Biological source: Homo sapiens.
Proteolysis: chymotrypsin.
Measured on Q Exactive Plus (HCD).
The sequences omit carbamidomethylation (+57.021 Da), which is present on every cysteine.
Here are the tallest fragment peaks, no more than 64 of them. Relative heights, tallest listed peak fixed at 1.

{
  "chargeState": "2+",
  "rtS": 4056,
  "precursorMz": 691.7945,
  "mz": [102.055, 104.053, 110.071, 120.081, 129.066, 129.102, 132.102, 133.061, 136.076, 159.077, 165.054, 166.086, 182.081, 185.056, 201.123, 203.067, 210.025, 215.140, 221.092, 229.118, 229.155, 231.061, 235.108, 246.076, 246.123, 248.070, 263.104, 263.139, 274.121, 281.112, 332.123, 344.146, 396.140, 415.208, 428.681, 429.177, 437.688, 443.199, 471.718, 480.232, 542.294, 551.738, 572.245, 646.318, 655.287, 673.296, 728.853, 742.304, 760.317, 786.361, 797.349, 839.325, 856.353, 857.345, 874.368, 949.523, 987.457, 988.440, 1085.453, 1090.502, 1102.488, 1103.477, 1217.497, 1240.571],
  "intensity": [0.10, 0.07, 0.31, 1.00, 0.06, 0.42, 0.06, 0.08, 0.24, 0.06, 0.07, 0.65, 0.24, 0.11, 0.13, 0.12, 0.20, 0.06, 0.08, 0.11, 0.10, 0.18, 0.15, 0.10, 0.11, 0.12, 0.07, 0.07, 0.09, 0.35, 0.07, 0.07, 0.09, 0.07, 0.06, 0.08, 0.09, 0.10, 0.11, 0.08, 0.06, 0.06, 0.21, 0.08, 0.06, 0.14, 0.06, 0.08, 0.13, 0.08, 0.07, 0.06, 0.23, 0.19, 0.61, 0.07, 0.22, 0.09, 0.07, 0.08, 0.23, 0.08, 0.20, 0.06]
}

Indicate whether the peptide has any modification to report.
Yes, record deamidation on N10.

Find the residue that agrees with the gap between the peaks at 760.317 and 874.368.
Subtraction gives 114.051, which matches the residue mass of asparagine (N) (114.043).

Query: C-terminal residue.
Phenylalanine [F].

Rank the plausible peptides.
TGFHETSNIN[Deamidated]DF
P(correct): 0.99

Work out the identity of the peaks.
y1 +F 166.086
y2 +D 281.112
y3 +N[Deamidated] 396.140
b2 +TG 159.077
b4 +FH 443.199
b5 +E 572.245
b6 +T 673.296
b7 +S 760.317
b8 +N 874.368
b8 2+ 437.688
b9 +I 987.457
b10 +N[Deamidated] 1102.488
b10 2+ 551.738
b11 +D 1217.497
y2-H2O 263.104
b6-H2O 655.287
b7-H2O 742.304
b8-H2O 856.353
b8-NH3 857.345
b8-H2O 2+ 428.681
b8-NH3 2+ 429.177
b10-NH3 1085.453
a4 415.208
internal IN[Deamidated]-CO 201.123
internal N[Deamidated]D-CO 203.067
internal IN[Deamidated] 229.118
internal N[Deamidated]D 231.061
internal IN[Deamidated]D 344.146
imm(E) 102.055
imm(H) 110.071
imm(F) 120.081

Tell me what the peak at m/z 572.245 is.
Peak m/z 572.245 -> b5: the first 5 residues (TGFHE), charge 1+.

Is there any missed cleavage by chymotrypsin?
1 missed, following F3.

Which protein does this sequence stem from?
Glutamine synthetase (GLUL, P15104), residues 301 to 312.